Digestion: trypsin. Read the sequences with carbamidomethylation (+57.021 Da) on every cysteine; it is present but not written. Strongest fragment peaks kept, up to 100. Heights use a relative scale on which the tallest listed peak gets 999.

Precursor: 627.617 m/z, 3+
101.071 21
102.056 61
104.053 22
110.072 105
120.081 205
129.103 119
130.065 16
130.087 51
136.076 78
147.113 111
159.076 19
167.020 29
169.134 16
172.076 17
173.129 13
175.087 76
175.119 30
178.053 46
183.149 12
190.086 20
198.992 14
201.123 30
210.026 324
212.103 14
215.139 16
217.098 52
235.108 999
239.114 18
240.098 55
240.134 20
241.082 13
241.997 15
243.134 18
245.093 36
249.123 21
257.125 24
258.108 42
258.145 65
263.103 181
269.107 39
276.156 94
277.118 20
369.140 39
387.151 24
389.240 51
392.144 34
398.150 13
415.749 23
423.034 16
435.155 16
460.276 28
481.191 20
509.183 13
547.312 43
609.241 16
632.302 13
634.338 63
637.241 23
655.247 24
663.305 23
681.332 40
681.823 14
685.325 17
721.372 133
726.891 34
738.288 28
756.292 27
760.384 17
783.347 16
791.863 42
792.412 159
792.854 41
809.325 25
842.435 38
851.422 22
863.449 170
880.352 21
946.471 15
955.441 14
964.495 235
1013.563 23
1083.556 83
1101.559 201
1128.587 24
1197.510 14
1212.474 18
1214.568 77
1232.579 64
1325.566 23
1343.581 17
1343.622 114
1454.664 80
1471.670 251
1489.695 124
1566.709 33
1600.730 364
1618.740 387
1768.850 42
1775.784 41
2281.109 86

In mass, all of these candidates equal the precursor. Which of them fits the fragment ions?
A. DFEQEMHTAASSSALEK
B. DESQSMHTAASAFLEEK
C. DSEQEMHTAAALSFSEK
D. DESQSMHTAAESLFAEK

A
For the b and y ions, the match counts are 17 for A, 2 for B, 2 for C and 2 for D.

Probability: 99%
Annotated peaks: 101.07 is immonium Q; 102.06 is immonium E; 104.05 is immonium M; 110.07 is immonium H; 120.08 is immonium F; 129.10 is y(1)-H2O; 130.09 is y(1)-NH3; 147.11 is y(1); 159.08 is int. AS; 215.14 is int. LE-CO; 235.11 is a(2); 239.11 is int. HT; 240.10 is int. EQ-H2O; 243.13 is int. LE; 245.09 is b(2)-H2O; 249.12 is int. FE-CO; 258.11 is int. EQ; 258.15 is y(2)-H2O; 263.10 is b(2); 269.11 is int. MH; 276.16 is y(2); 277.12 is int. FE; 369.14 is int. EQE-H2O; 387.15 is int. EQE; 389.24 is y(3); 392.14 is b(3); 398.15 is int. EMH; 460.28 is y(4); 547.31 is y(5); 634.34 is y(6); 681.33 is y(13) 2+; 721.37 is y(7); 738.29 is b(14)-NH3 2+; 792.41 is y(8); 863.45 is y(9); 946.47 is y(10)-H2O; 964.50 is y(10); 1083.56 is y(11)-H2O; 1101.56 is y(11); 1214.57 is y(12)-H2O; 1232.58 is y(12); 1343.62 is y(13)-H2O; 1471.67 is y(14)-H2O; 1489.70 is y(14); 1600.73 is y(15)-H2O; 1618.74 is y(15)